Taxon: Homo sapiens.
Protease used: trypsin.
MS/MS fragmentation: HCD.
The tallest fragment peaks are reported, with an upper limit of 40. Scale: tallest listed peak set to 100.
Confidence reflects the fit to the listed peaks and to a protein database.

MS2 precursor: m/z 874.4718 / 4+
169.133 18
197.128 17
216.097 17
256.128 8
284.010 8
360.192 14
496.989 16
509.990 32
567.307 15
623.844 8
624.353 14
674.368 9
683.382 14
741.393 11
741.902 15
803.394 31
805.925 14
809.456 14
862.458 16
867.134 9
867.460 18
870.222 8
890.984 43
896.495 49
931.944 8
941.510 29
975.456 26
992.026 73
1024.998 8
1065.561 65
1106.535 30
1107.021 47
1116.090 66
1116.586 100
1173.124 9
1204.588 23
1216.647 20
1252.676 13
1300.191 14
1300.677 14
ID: GLRGPNLTSPASITFTTGLEAPRDLEAKEVTPR [strong]
PTMs: none
Calculated monoisotopic mass: 3493.8529 Da
Matched intensity: 60%
Precursor neutral mass: 3493.858 Da
Annotation:
SPA internal: 256.13
b12-H2O²⁺: 567.31
b13-H2O²⁺: 623.84
b13-NH3²⁺: 624.35
b14-H2O²⁺: 674.37
b14²⁺: 683.38
y13²⁺: 741.39
y14²⁺: 805.93
b8: 809.46
y15²⁺: 862.46
y24³⁺: 867.13
precursor-NH3⁴⁺: 870.22
y16²⁺: 890.98
b9: 896.50
y17²⁺: 941.51
y18²⁺: 992.03
y19²⁺: 1065.56
y20²⁺: 1116.09
y20²⁺ iso1: 1116.59
y24²⁺: 1300.19